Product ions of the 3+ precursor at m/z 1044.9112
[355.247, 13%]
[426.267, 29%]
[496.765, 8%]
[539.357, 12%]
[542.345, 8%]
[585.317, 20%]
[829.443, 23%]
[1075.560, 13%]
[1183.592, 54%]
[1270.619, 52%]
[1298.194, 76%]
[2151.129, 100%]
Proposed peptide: AVLAALPSIFPQIESVLLSPQEPFPH[Carbamidomethyl]FK, probability 0.35; else AVLAALPSIFPQIESVLLSPQEPFPHFK[Carbamidomethyl], probability 0.05
The site of the modification is ambiguous.
Precursor neutral mass: 3131.712 Da
Fragment ions, assuming the first: b5 = 426.267, b6 = 539.357, y4 = 585.317, y6 = 829.443, y18 2+ = 1075.560, y9 = 1183.592, y10 = 1270.619

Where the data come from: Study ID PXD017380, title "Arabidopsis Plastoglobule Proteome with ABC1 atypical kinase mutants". The sample analysed here came from Arabidopsis thaliana. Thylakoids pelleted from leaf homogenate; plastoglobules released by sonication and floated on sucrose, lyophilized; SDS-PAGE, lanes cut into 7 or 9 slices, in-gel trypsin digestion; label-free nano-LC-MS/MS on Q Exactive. The digest was prepared with trypsin. Measurements were performed with Q Exactive as the instrument.